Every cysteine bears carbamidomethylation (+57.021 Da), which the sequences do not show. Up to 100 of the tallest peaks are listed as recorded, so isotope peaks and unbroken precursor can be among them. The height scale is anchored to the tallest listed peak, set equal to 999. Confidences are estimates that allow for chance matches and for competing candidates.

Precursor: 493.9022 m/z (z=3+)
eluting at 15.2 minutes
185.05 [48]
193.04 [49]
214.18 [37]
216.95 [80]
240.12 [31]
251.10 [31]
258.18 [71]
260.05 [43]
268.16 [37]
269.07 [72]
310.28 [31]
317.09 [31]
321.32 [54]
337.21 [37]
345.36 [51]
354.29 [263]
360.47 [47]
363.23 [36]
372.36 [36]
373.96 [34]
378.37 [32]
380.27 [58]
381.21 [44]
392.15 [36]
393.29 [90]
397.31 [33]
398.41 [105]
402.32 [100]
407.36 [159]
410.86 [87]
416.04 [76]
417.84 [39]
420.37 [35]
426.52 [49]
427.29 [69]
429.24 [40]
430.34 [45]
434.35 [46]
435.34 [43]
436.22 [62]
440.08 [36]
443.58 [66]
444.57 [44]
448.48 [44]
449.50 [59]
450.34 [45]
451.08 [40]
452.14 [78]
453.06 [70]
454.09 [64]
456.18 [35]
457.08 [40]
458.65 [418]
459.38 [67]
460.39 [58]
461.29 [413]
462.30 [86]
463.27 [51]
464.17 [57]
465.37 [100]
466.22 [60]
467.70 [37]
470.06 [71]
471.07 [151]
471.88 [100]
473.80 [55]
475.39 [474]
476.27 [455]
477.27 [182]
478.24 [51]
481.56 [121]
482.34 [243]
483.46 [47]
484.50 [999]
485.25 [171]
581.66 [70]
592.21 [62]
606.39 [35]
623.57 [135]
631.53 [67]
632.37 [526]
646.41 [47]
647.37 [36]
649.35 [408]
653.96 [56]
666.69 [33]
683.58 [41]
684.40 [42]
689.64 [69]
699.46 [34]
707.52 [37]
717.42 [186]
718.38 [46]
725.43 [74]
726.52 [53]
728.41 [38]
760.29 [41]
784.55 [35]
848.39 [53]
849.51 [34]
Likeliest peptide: TDTKAENAGDGTATK
Est. probability: 99%
Modified residues: none; Explained intensity: 17%; Backbone bonds with an ion: 5 of 14; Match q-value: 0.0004; Protein: Uncharacterized protein SAV0385 (SAV0385, P60854); Protein positions: 205-219; Organism: Staphylococcus aureus
Fragment ions:
- b2, 216.95
- y4-H2O, 402.32
- b8-H2O²⁺, 407.36
- y10²⁺, 482.34
- y6, 592.21
- y13²⁺, 632.37
- y7, 649.35
- b7, 760.29

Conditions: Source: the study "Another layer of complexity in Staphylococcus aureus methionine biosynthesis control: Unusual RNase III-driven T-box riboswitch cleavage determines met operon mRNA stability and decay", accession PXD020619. The biological material was derived from Staphylococcus aureus subsp. aureus str. Newman. The enzyme used for digestion was trypsin. Fragmentation | CID. Fragment masses are of low resolution, good to about 0.5 m/z.